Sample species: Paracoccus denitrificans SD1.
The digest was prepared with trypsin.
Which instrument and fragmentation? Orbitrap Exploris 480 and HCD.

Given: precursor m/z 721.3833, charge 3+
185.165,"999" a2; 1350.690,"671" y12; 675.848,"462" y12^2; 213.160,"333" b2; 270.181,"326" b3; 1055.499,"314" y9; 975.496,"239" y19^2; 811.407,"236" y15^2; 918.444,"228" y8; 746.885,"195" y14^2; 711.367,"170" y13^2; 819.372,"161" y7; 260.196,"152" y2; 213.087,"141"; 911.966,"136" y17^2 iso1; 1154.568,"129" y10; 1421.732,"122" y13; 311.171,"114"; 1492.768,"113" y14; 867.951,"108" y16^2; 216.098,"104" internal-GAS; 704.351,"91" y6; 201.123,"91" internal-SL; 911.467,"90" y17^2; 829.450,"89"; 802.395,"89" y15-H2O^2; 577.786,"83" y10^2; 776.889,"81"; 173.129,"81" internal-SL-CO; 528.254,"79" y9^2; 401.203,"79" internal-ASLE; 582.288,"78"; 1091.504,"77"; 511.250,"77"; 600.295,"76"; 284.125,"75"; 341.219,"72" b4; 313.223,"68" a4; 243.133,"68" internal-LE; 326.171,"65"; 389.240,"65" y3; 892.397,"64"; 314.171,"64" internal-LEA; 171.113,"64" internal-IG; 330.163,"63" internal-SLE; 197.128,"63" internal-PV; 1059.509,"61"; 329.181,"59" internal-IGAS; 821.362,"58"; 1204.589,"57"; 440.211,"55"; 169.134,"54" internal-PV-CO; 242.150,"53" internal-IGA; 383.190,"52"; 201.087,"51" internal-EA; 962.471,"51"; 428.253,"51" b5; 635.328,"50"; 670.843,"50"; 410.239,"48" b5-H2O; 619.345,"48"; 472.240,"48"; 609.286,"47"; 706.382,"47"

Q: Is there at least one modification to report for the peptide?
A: No modifications to list.

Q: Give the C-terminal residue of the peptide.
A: Lysine, written K.

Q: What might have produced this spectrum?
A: VIGASLEAAPVVHVDEADELK (prob. 99%)

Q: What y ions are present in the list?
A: y2, y3, y6, y7, y8, y9, y10, y12, y13, y14, y15, y16, y17 and y19.

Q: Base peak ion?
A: The peak at m/z 185.165 is a2: the first 2 residues (VI), charge 1+, minus CO.

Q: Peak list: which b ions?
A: b2, b3, b4 and b5.